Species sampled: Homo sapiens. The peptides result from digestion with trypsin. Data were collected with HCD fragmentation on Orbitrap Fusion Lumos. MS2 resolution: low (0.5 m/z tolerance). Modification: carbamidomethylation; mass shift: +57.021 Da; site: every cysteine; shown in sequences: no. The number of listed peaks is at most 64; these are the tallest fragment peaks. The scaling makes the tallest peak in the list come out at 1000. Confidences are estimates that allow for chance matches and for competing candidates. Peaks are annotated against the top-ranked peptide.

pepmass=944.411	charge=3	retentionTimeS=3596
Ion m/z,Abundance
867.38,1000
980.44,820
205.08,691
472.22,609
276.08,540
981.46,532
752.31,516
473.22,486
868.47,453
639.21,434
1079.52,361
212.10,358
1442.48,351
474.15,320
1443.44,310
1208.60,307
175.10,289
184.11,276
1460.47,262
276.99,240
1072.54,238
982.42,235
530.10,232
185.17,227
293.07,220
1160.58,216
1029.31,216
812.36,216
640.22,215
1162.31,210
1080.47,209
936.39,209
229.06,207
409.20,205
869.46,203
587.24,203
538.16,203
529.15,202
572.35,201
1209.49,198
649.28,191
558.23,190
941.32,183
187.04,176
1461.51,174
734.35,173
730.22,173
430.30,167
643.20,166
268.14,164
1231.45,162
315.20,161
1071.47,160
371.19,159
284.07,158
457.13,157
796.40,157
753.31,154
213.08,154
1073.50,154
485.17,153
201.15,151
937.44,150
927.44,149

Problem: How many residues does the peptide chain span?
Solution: Length: 24 residues.

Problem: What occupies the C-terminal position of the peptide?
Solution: R, arginine.

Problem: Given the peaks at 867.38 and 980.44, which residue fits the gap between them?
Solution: The observed gap, 113.06, agrees with the residue mass of leucine or isoleucine (L/I), 113.08.

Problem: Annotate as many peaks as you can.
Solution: 175.10: y1, 184.11: a2, 205.08: y3++, 212.10: b2, 229.06: y2-NH3, 409.20: y3, 538.16: y4, 572.35: b10++, 639.21: y5, 640.22: y5 13C, 649.28: b6, 734.35: y6-H2O, 752.31: y6, 753.31: y6 13C, 812.36: b7 or b14++, 867.38: y7, 868.47: y7 13C, 941.32: b8, 980.44: y8, 981.46: y8 13C, 1079.52: y9, 1080.47: y9 13C, 1208.60: y10, 1209.49: y10 13C, 1442.48: b13-H2O, 1443.44: b13-H2O 13C, 1460.47: b13, 1461.51: b13 13C

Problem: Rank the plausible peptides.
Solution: NPPPQDYESDDDSYEVLDLTEYAR (almost certain, 99%)

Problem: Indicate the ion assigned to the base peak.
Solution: m/z 867.38 is y7: the last 7 residues (DLTEYAR), charge 1+.

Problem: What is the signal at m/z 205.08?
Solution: You are looking at y3++ at m/z 205.08, which corresponds to the last 3 residues (YAR), charge 2+.